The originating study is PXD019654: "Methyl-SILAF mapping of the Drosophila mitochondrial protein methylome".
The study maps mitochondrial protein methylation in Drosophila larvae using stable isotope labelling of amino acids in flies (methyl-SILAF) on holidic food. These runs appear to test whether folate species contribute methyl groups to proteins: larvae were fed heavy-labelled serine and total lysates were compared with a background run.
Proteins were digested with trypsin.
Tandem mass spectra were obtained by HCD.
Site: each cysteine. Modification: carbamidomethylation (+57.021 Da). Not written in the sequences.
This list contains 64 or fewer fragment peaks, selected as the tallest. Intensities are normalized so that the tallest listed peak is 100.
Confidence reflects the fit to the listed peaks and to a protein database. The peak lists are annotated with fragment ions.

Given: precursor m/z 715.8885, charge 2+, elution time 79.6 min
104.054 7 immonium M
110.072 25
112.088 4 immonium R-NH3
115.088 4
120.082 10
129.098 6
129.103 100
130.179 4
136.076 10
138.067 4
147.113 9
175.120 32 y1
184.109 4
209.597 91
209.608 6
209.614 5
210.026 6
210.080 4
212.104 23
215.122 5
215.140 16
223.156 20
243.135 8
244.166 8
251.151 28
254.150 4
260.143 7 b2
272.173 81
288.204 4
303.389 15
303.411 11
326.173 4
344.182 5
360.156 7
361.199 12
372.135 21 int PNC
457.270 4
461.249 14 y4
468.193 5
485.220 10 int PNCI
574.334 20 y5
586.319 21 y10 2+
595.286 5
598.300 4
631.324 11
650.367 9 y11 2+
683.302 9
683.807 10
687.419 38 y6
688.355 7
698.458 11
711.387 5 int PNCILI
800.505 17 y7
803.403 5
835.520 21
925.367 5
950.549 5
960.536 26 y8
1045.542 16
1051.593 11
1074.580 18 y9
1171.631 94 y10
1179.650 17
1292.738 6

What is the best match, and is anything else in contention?
MKPNCILINTAR (confidence 0.99)

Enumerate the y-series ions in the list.
y1, y4, y5, y6, y7, y8, y9, y10 and y11.